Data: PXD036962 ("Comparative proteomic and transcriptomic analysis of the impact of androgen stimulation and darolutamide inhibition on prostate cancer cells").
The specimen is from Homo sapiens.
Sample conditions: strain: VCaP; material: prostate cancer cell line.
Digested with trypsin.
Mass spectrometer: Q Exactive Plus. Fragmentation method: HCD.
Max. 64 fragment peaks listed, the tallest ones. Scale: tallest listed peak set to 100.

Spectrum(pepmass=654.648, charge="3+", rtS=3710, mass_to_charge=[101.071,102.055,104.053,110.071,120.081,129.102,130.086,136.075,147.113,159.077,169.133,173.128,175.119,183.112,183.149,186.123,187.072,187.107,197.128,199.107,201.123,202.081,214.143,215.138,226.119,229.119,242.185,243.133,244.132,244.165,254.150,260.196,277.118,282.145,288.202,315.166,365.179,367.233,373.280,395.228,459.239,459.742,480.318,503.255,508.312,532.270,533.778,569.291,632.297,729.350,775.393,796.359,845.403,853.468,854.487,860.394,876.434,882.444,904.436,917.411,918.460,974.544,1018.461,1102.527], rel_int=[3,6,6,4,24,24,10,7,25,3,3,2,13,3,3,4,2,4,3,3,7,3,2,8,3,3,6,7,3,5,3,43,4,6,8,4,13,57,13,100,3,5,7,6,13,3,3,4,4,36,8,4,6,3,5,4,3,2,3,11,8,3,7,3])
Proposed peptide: DKEPVFEVTGMPENVDR [secure]
Elemental formula: C84H132N22O30S | Calculated mass: 1960.9200 Da | Matched intensity: 25% | Cleavages seen: 10 of 16 | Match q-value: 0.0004 | Observed mass: 1960.922 Da | Residues whose order the peaks leave open: D1-K2, E3-V5, F6-E7, N14-D16
Peak labels:
102.055  imm E
104.053  imm M
120.081  imm F
175.119  y1
226.119  b2-H2O
244.132  b2
365.179  y6++
503.255  y4
569.291  b5
632.297  y5
729.350  y6
845.403  b7
860.394  y7
917.411  y8
1018.461  y9
1102.527  b10